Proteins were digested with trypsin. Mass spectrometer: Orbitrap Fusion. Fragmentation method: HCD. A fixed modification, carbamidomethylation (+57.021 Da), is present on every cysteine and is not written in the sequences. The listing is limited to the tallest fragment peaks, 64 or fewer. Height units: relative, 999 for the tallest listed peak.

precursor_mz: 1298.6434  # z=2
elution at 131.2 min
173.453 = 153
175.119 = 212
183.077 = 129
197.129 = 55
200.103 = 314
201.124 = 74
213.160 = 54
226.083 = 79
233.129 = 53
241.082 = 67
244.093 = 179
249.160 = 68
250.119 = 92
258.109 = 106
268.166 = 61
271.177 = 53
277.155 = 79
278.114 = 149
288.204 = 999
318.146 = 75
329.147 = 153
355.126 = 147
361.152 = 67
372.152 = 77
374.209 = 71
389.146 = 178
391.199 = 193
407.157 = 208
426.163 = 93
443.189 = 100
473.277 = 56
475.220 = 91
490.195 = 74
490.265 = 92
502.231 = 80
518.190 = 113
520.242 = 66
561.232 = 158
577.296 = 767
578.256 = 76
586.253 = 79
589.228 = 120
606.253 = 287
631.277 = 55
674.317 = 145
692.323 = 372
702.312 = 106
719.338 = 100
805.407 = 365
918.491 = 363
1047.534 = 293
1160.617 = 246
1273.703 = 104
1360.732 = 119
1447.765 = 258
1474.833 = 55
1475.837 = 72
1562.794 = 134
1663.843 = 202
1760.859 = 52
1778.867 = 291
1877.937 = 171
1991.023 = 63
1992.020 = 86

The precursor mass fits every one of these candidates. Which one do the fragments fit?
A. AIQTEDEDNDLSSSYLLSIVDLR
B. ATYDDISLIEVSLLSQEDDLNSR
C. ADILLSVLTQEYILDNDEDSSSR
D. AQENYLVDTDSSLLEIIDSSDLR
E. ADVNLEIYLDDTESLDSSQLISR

D (AQENYLVDTDSSLLEIIDSSDLR).

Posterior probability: 90%
Ion assignments: 175.119 (y1+ +R), 288.204 (y2+ +L), 490.265 (y4+ +SD), 577.296 (y5+ +S), 692.323 (y6+ +D), 805.407 (y7+ +I), 918.491 (y8+ +I), 1047.534 (y9+ +E), 1160.617 (y10+ +L), 1273.703 (y11+ +L), 1360.732 (y12+ +S), 1447.765 (y13+ +S), 1562.794 (y14+ +D), 1663.843 (y15+ +T), 1778.867 (y16+ +D), 1877.937 (y17+ +V), 1991.023 (y18+ +L), 200.103 (b2+ +AQ), 329.147 (b3+ +E), 443.189 (b4+ +N), 606.253 (b5+ +Y), 719.338 (b6+ +L), 271.177 (y2-NH3+), 674.317 (y6-H2O+), 1760.859 (y16-H2O+), 183.077 (b2-NH3+), 426.163 (b4-NH3+), 589.228 (b5-NH3+), 702.312 (b6-NH3+), 578.256 (a5+), 201.124 (int. SL), 213.160 (int. LV), 226.083 (int. EN-H2O), 244.093 (int. EN), 249.160 (int. YL-CO), 250.119 (int. NY-CO), 258.109 (int. QE), 277.155 (int. YL), 278.114 (int. NY), 372.152 (int. QEN), 389.146 (int. ENY-H2O), 391.199 (int. NYL), 407.157 (int. ENY), 520.242 (int. ENYL), 1992.020 (y18+ isotope)